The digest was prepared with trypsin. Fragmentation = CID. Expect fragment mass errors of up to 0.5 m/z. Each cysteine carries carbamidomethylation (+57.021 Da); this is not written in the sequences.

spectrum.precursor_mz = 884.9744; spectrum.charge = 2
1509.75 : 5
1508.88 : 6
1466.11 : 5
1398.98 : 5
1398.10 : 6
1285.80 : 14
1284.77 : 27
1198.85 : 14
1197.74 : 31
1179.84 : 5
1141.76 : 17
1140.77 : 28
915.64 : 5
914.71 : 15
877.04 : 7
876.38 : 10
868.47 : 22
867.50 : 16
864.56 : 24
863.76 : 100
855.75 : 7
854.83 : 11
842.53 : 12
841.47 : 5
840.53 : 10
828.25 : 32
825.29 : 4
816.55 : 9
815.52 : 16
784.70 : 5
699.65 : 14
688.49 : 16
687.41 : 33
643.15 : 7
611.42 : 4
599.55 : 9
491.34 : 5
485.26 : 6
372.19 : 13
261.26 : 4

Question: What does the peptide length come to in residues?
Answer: Residue count: 17.

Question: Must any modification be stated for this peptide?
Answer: Affirmative: carbamylation on the N-terminus.

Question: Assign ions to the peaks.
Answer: 261.26 -> y2, 491.34 -> y4, 687.41 -> y6, 815.52 -> y7, 914.71 -> y8, 1140.77 -> y10, 1197.74 -> y11, 599.55 -> y11^2, 1284.77 -> y12, 643.15 -> y12^2, 699.65 -> y13^2, 784.70 -> y15^2, 828.25 -> y16^2, 372.19 -> b4, 485.26 -> b5, 1508.88 -> b15, 611.42 -> b7-H2O, 876.38 -> prec-H2O^2, 688.49 -> y6 isotope, 816.55 -> y7 isotope, 915.64 -> y8 isotope, 1141.76 -> y10 isotope, 1198.85 -> y11 isotope, 1285.80 -> y12 isotope, 1509.75 -> b15 isotope

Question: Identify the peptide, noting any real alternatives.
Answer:
1. [Carbamyl]-ASGLLSGPEVKPVTENK 90%

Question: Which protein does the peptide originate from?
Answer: 6-phosphogluconate dehydrogenase, NADP(+)-dependent, decarboxylating (gndA, P80859), residues 299 to 315.